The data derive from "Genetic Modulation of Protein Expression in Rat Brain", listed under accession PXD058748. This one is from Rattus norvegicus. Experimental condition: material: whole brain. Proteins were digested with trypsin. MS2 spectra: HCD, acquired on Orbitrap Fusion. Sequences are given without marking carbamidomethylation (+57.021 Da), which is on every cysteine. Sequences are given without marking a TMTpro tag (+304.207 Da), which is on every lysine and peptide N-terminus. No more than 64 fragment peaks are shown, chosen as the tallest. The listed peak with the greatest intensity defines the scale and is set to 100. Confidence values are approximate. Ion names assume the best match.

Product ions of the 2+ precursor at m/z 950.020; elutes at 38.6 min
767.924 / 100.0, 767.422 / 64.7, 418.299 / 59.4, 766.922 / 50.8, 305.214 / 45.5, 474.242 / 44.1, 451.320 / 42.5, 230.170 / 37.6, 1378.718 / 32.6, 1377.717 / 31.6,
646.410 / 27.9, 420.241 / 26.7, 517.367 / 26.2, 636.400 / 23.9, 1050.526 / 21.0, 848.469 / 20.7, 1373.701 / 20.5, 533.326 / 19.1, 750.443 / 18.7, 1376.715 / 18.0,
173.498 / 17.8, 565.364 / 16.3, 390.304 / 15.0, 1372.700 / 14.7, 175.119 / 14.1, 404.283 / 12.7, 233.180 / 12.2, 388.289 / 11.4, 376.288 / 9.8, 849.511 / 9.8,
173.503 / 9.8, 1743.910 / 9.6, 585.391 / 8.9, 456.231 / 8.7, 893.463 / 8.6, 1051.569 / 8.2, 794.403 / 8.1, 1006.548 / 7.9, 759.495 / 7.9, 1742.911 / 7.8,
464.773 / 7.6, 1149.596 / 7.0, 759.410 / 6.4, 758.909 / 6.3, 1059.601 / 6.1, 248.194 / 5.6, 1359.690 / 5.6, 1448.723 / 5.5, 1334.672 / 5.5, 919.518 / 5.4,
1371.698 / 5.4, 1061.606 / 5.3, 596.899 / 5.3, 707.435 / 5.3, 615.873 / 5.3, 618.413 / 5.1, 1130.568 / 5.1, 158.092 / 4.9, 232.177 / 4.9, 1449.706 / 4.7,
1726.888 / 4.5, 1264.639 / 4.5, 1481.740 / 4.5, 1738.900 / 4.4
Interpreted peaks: 451.320 (y1) | 565.364 (y2) | 636.400 (y3) | 750.443 (y4) | 849.511 (y5) | 1051.569 (y7) | 1481.740 (y11) | 418.299 (b1) | 517.367 (b2) | 646.410 (b3) | 848.469 (b5) | 1050.526 (b7) | 1149.596 (b8) | 1334.672 (b10) | 1448.723 (b11) | 390.304 (a1) | 618.413 (a3) | 305.214 (whole tag)
Assignment: LVESDSDVNANK - almost certain
Intensity explained: 34% | Cleavages seen: 9 of 11 | Stretches of unproven order: S4-D5, S6-D7